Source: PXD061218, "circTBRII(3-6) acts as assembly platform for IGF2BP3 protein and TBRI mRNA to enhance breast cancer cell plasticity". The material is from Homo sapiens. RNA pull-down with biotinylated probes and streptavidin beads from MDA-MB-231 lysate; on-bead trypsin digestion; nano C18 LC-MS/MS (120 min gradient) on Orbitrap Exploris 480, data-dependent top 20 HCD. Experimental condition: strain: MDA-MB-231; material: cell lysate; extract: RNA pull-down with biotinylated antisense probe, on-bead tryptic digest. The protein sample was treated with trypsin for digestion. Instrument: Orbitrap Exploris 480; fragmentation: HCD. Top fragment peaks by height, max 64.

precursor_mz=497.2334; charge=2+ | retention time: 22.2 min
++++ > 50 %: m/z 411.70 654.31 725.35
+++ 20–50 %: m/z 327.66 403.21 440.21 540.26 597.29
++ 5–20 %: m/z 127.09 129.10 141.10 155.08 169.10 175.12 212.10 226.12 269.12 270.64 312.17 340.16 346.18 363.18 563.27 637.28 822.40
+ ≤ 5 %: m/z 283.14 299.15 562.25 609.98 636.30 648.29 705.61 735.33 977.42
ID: GGGPAGGHGGNR
Confidence in the match: very strong, 99%
Precursor error: -1.4 ppm | Share of listed intensity explained: 94% | Cleavages seen: 9 of 11 | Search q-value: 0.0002 | Source protein: ATP-dependent DNA/RNA helicase DHX36 (DHX36, Q9H2U1) | Location: 23-34 | Taxon: Homo sapiens | Cleavage: one end was not made by the enzyme | Stretches of unproven order: G10-N11
Identified fragments:
175.12  y1
346.18  y3
403.21  y4
540.26  y5
597.29  y6
299.15  y6^2
654.31  y7
327.66  y7^2
725.35  y8
363.18  y8^2
822.40  y9
411.70  y9^2
440.21  y10^2
269.12  b4
340.16  b5
648.29  b9
637.28  y7-17
312.17  a5
127.09  internal-GP-28
141.10  internal-PA-28
155.08  internal-GP
169.10  internal-PA
212.10  internal-GGP
226.12  internal-GPA
283.14  internal-GGPA